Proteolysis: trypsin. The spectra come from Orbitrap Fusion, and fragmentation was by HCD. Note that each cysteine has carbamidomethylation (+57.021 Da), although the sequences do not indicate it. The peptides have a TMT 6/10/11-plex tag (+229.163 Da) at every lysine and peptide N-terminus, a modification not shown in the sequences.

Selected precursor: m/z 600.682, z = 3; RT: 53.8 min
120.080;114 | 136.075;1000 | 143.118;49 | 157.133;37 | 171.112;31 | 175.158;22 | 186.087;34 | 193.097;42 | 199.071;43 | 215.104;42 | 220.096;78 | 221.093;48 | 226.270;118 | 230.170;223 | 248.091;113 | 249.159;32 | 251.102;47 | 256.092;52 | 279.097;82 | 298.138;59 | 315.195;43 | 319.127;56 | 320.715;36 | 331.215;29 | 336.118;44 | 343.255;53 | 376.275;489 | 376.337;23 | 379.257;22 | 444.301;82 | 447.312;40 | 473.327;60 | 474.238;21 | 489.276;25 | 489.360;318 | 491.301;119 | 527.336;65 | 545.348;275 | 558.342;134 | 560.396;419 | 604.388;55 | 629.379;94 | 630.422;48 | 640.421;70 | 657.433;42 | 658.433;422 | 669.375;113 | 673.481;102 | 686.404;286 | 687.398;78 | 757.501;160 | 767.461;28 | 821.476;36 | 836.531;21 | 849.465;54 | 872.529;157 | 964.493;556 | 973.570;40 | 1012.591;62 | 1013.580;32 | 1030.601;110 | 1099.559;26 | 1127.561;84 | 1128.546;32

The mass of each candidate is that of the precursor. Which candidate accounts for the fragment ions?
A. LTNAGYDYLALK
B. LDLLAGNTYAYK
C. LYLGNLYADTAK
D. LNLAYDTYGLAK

(A)
Ion types: b and y; matched: 12 for A, 2 for B, 3 for C and 4 for D.

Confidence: 99%
Peak assignments:
  136.075 Y immonium
  186.087 int(NA)
  193.097 int(GY-28)
  221.093 int(GY)
  230.170 tag ion
  251.102 int(YD-28)
  279.097 int(YD)
  336.118 int(GYD)
  343.255 b1
  376.275 y1
  444.301 b2
  489.360 y2
  558.342 b3
  560.396 y3
  629.379 b4
  669.375 b5-17
  673.481 y4
  686.404 b5
  821.476 a6
  849.465 b6
  964.493 b7
  1099.559 a8
  1127.561 b8